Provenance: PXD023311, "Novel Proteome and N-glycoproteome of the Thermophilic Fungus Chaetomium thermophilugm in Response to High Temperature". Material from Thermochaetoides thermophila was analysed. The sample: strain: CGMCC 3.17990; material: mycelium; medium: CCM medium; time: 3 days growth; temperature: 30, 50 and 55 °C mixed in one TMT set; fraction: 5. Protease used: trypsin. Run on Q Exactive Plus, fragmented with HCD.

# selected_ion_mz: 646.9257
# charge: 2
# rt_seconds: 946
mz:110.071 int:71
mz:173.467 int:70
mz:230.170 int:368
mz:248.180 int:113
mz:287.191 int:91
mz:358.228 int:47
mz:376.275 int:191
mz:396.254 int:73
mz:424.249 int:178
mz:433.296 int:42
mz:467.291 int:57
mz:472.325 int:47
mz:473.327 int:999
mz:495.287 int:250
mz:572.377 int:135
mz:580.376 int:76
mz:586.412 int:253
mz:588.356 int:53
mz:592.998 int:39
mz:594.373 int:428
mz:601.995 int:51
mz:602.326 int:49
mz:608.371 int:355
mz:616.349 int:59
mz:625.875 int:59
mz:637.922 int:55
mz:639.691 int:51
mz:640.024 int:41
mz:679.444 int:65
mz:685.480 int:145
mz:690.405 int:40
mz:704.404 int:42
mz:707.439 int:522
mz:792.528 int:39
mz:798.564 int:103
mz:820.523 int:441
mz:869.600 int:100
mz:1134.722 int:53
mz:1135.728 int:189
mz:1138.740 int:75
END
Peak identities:
Imm-H 110.071
cleaved tag 230.170
b1 287.191
y1 376.275
a2 396.254
b2 424.249
a3 467.291
y2 473.327
b3 495.287
a4 580.376
y3 586.412
b4 608.371
precursor-H2O 2+ 637.922
a5 679.444
y4 685.480
b5 707.439
a6 792.528
y5 798.564
b6 820.523
y6 869.600
Peptide: [TMT6plex]-GHALVIPK[TMT6plex]
Confidence: very strong
Modifications: a TMT 6/10/11-plex tag on the N-terminus and a TMT 6/10/11-plex tag on K8
Elemental formula: C55[13C]8H107N13[15N]2O13
Calculated mass: 1291.8382 Da
Bonds covered: 7 of 7
Protein's organism: Chaetomium thermophilum
Stretches of unproven order: none